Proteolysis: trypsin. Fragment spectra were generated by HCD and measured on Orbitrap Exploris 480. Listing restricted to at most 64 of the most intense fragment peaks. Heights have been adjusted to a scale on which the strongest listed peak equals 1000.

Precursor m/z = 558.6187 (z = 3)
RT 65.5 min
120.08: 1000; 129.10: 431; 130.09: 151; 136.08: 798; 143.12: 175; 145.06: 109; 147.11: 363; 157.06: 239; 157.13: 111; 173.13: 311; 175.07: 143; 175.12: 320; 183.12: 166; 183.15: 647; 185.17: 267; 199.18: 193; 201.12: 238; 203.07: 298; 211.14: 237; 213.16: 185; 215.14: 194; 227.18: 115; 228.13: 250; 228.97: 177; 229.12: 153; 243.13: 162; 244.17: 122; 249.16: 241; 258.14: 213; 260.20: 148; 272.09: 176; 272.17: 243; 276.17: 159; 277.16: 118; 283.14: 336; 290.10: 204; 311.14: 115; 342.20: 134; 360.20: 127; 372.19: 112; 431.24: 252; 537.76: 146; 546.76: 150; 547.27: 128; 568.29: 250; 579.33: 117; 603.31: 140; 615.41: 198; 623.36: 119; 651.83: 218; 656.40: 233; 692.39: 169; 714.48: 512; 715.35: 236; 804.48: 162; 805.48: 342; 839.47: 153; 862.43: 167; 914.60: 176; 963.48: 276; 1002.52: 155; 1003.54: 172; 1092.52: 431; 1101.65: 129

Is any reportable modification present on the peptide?
No, none to report.

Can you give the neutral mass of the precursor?
It comes to 1672.834 Da, via (m/z − 1.00728) × 3.

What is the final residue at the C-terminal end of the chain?
R (arginine).

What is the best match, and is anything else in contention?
{"SGLNPIETFFHAAGGR": "very high"}

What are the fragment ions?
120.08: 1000 imm(F); 129.10: 431 ?; 130.09: 151 ?; 136.08: 798 ?; 143.12: 175 ?; 145.06: 109 b2+; 147.11: 363 ?; 157.06: 239 ?; 157.13: 111 ?; 173.13: 311 ?; 175.07: 143 ?; 175.12: 320 y1+; 183.12: 166 ?; 183.15: 647 ?; 185.17: 267 ?; 199.18: 193 ?; 201.12: 238 ?; 203.07: 298 ?; 211.14: 237 ?; 213.16: 185 ?; 215.14: 194 ?; 227.18: 115 ?; 228.13: 250 ?; 228.97: 177 ?; 229.12: 153 ?; 243.13: 162 ?; 244.17: 122 ?; 249.16: 241 ?; 258.14: 213 b3+; 260.20: 148 ?; 272.09: 176 ?; 272.17: 243 ?; 276.17: 159 ?; 277.16: 118 ?; 283.14: 336 ?; 290.10: 204 ?; 311.14: 115 ?; 342.20: 134 ?; 360.20: 127 y4+; 372.19: 112 b4+; 431.24: 252 y5+; 537.76: 146 y10-H2O++; 546.76: 150 y10++; 547.27: 128 ?; 568.29: 250 y6+; 579.33: 117 ?; 603.31: 140 y11++; 615.41: 198 ?; 623.36: 119 ?; 651.83: 218 y12++; 656.40: 233 ?; 692.39: 169 ?; 714.48: 512 ?; 715.35: 236 ?; 804.48: 162 ?; 805.48: 342 ?; 839.47: 153 ?; 862.43: 167 y8+; 914.60: 176 ?; 963.48: 276 y9+; 1002.52: 155 ?; 1003.54: 172 ?; 1092.52: 431 y10+; 1101.65: 129 ?

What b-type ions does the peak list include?
b2, b3 and b4.

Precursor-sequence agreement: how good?
Against the calculated m/z of 558.6180, the error is +1.3 ppm.

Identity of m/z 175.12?
At m/z 175.12 the ion is y1+, which denotes the last residue (R), charge 1+.

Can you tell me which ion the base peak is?
m/z 120.08 is labelled imm(F), which refers to the immonium ion of phenylalanine.